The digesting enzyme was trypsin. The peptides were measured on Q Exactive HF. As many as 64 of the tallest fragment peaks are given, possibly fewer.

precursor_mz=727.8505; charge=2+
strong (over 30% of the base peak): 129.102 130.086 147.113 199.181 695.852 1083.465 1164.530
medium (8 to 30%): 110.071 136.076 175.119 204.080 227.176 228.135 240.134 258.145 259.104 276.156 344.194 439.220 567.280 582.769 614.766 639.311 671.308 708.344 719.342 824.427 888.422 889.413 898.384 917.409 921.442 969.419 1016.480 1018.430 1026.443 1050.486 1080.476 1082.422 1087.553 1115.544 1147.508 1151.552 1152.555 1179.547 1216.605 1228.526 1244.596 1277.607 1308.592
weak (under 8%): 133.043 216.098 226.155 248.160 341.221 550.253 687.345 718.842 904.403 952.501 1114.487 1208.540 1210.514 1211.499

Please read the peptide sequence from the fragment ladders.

The precursor, m/z 727.8505 with charge state 2+, has neutral mass 1453.686 Da.

y series, read from the C-terminus, beginning at water plus a proton (19.018):
y1 147.113: +128.095 = K
y2 276.156: +129.043 = E
y3 439.220: +163.064 = Y
y4 567.280: +128.060 = Q
y 1114.487: +547.207 = a gap of unknown composition
y 1228.526: +114.039 = N
Subtracting the last y ion from MH+: 226.17 = a gap consistent with L/I + L/I

b series, N-terminal residue first, counted from a proton (1.007):
b2 227.176: +226.169 = a gap consistent with L/I + L/I
b3 341.221: +114.045 = N
b 888.422: +547.201 = a gap of unknown composition
b 1016.480: +128.058 = Q
b 1179.547: +163.067 = Y
b 1308.592: +129.045 = E
From the last b ion up to MH+ less water: 128.09 = K

Partial sequence: <226.169>N<547.201>QYEK.

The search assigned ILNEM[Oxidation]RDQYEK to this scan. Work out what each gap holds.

IL accounts for the 226.169 gap (calc. 226.168).
EM[Oxidation]RD accounts for the 547.201 gap (calc. 547.206).
Peptide mass: 1453.687 Da (calculated).

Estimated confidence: 99%
Peak annotations:
m/z 147.113: y(1)+
m/z 276.156: y(2)+
m/z 439.220: y(3)+
m/z 567.280: y(4)+
m/z 1114.487: y(8)+
m/z 1228.526: y(9)+
m/z 614.766: y(9)++
m/z 671.308: y(10)++
m/z 227.176: b(2)+
m/z 341.221: b(3)+
m/z 888.422: b(7)+
m/z 1016.480: b(8)+
m/z 1179.547: b(9)+
m/z 1308.592: b(10)+
m/z 129.102: y(1)-H2O+
m/z 130.086: y(1)-NH3+
m/z 258.145: y(2)-H2O+
m/z 550.253: y(4)-NH3+
m/z 921.442: y(7)-CH4SO+
m/z 1050.486: y(8)-CH4SO+
m/z 1164.530: y(9)-CH4SO+
m/z 1210.514: y(9)-H2O+
m/z 1211.499: y(9)-NH3+
m/z 582.769: y(9)-CH4SO++
m/z 1277.607: y(10)-CH4SO+
m/z 639.311: y(10)-CH4SO++
m/z 824.427: b(7)-CH4SO+
m/z 1115.544: b(9)-CH4SO+
m/z 1244.596: b(10)-CH4SO+
m/z 199.181: a(2)+
m/z 1151.552: a(9)+
m/z 695.852: p-CH4SO++
m/z 718.842: p-H2O++
m/z 719.342: p-NH3++
m/z 136.076: Imm-Y
m/z 1152.555: a(9)+ isotope